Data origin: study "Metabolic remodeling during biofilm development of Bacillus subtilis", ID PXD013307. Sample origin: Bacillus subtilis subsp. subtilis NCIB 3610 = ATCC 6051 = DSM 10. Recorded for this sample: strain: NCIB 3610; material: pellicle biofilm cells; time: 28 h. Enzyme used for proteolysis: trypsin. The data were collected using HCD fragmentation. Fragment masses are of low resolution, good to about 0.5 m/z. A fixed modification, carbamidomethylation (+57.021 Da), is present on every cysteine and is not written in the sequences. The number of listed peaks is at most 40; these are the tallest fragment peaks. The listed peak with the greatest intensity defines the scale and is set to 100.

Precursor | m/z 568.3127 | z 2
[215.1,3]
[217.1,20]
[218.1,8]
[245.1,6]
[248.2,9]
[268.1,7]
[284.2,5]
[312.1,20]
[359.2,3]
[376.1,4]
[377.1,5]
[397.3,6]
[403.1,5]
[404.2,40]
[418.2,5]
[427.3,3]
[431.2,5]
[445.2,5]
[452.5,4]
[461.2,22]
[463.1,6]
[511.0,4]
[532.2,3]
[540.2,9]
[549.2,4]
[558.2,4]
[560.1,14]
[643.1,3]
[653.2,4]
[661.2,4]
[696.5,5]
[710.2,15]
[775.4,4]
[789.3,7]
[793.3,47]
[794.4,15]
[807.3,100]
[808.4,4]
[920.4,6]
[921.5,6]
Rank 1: DVKPFMSIAK
Probability correct: 99%
Matched intensity: 29%
Taxon: Bacillus subtilis
Order not fixed by the main ion series: D1-V2, S7-K10
Matched peaks:
* 215.1 = b2
* 397.3 = y7++
* 418.2 = y4
* 461.2 = y8++
* 532.2 = y5-NH3
* 549.2 = y5
* 560.1 = precursor-NH3++
* 696.5 = y6
* 775.4 = y7-H2O
* 793.3 = y7
* 794.4 = y7 iso1